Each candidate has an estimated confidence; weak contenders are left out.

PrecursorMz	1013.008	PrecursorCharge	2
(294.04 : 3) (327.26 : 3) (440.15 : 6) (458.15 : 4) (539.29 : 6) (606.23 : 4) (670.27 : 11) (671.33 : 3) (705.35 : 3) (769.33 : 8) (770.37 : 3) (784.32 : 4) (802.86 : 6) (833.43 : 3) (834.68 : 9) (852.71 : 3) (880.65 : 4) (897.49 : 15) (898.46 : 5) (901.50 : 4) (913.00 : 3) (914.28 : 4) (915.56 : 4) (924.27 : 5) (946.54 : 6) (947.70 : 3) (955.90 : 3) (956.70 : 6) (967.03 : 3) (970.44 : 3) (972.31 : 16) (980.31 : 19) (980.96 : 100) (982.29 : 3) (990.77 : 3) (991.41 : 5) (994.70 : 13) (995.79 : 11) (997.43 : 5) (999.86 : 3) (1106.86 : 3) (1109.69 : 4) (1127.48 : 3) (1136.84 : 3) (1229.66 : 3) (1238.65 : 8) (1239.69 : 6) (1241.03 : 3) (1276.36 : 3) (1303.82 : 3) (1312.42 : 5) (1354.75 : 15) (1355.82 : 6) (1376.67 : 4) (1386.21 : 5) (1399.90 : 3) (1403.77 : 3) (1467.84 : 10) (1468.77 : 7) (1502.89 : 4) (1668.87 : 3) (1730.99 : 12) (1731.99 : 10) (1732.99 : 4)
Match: [Carbamyl]-ASGVTVNDEVIKVFNDM[Oxidation]K
Estimated probability: 85%
Other candidates: none found
Elemental formula: C86H141N23O31S
Theoretical neutral mass: 2023.9885 Da
Matched intensity: 16%
Backbone bonds with an ion: 7 of 17
From protein: Cofilin-2 (Cfl2, P45591)
Position in protein: 2-19
Observed mass: 2024.001 Da
Residues whose order the peaks leave open: A1-V4, T5-V6, N7-E9, V10-I11, K12-V13, N15-D16, M17-K18
Ion assignments: {"y2": 294.04, "y5": 670.27, "y7": 897.49, "y9": 1109.69, "y12": 1467.84, "y14++": 834.68, "b14": 1502.89, "b10-H2O": 997.43, "y5 13C": 671.33, "y12 13C": 1468.77}

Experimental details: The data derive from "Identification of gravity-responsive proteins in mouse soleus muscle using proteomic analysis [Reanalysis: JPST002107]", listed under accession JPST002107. The material is from Mus musculus. Enzyme used for proteolysis: trypsin. Fragment spectra were generated by CID and measured on LTQ Orbitrap Elite. MS2 resolution: low (0.5 m/z tolerance).